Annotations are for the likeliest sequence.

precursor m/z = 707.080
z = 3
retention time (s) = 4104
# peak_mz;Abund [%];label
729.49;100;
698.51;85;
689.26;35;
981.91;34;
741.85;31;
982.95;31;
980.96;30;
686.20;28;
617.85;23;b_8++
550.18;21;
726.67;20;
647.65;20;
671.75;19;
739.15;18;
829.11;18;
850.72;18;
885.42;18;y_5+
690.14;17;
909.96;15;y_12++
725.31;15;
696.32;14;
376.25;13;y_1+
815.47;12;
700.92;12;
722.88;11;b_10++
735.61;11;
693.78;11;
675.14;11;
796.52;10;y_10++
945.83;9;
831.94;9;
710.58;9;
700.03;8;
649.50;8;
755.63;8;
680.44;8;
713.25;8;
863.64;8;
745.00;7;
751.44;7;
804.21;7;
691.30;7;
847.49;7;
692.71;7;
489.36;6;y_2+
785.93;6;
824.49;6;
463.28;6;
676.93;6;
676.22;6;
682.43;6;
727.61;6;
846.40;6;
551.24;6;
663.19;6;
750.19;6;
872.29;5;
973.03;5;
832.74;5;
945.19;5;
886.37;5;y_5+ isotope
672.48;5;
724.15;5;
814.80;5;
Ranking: {"[+229.1629]-AQVYLC[+57.0215]NRPLWLK[+229.1629]": "strong"}
Modifications: a TMT 6/10/11-plex tag on the N-terminus, carbamidomethylation on C6 and a TMT 6/10/11-plex tag on K13 | Elemental formula: C93[13C]8H161N23[15N]2O22S | Bond coverage: 6 of 12 | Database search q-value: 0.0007 | From protein: T-box brain protein 1 (Tbr1, Q64336) | Order not fixed by the main ion series: Q2-V3, Y4-R8, P9-L10

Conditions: Material from Mus musculus was analysed. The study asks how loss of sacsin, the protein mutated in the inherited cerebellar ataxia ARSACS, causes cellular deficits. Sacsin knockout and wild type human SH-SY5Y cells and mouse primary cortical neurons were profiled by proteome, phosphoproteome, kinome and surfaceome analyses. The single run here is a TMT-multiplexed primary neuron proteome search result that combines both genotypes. The protease used was trypsin. Fragmentation type: CID. Fragment m/z values are accurate only to about 0.5.